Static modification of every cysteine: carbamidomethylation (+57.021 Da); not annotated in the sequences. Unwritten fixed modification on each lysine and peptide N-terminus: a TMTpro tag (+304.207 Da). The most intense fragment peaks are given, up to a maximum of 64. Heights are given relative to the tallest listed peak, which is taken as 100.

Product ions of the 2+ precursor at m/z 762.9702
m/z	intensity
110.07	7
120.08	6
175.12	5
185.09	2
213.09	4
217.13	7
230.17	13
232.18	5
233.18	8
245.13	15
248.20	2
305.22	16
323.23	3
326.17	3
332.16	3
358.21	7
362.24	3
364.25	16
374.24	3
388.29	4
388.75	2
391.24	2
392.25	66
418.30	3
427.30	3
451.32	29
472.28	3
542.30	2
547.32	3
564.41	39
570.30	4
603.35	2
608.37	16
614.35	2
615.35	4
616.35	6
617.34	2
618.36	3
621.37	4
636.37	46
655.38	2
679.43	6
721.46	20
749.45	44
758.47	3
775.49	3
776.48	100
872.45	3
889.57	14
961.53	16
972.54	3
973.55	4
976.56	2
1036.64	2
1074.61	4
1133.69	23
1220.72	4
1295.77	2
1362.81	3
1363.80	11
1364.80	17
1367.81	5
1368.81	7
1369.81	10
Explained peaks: 451.32 = y1 +K, 564.41 = y2 +L, 679.43 = y3 +D, 776.48 = y4 +P, 388.75 = y4 2+, 889.57 = y5 +L, 1036.64 = y6 +F, 1133.69 = y7 +P, 392.25 = b1 +S, 636.37 = b3 +PF, 749.45 = b4 +L, 961.53 = b6 +PD, 1074.61 = b7 +L, 758.47 = y4-H2O, 618.36 = b3-H2O, 364.25 = a1, 608.37 = a3, 721.46 = a4, 185.09 = int(PD-CO), 213.09 = int(PD), 217.13 = int(PF-CO), 245.13 = int(PF), 326.17 = int(LPD), 358.21 = int(PFL), 570.30 = int(PFLPD), 120.08 = F immonium, 305.22 = tag ion
Best candidate: SPFLPDLK (very strong)
Precursor error: +3.3 ppm
Bonds covered: 7 of 7
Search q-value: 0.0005
Precursor neutral mass: 1523.926 Da
Residues the ladder does not order: none

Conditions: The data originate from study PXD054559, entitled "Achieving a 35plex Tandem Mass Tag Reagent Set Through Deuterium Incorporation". The sample comes from Homo sapiens. Experimental condition: material: cells. The proteins were cleaved with trypsin. Fragmentation was done with HCD.